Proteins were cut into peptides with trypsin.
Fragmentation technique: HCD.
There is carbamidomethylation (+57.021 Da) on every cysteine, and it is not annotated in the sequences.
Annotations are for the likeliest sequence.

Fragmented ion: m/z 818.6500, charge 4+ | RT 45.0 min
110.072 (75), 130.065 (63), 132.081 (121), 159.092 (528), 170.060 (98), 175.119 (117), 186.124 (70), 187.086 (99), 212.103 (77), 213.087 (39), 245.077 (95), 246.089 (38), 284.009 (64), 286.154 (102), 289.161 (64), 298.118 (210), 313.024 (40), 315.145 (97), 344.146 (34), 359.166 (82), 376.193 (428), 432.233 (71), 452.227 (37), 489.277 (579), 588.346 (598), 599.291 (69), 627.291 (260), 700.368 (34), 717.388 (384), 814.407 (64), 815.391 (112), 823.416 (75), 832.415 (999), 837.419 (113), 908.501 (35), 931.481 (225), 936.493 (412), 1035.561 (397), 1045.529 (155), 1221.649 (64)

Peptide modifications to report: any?
Yes. Modification entry: deamidation on N23.

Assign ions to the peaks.
175.119 [y1], 289.161 [y2], 376.193 [y3], 489.277 [y4], 588.346 [y5], 717.388 [y6], 832.415 [y7], 931.481 [y8], 1045.529 [y9], 627.291 [b5], 837.419 [b7], 936.493 [b8], 1035.561 [b9], 1221.649 [b10], 359.166 [y3-17], 700.368 [y6-17], 815.391 [y7-17], 599.291 [a5], 908.501 [a8], 245.077 [internal N(deam)E], 246.089 [internal NM], 286.154 [internal VW], 315.145 [internal WQ], 344.146 [internal VN(deam)E], 110.072 [immonium H], 159.092 [immonium W]

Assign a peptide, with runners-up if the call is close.
LNDHFPLVVWQTGSGTQTNMNVN(deam)EVISNR (secure)

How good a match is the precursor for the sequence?
The calculated m/z equals 818.6505; accordingly, the error equals -0.6 ppm.

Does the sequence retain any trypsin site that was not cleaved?
No, none.

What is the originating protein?
Fumarate hydratase, mitochondrial (FH, P07954), residues 132 to 160.

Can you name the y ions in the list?
y1, y2, y3, y4, y5, y6, y7, y8 and y9.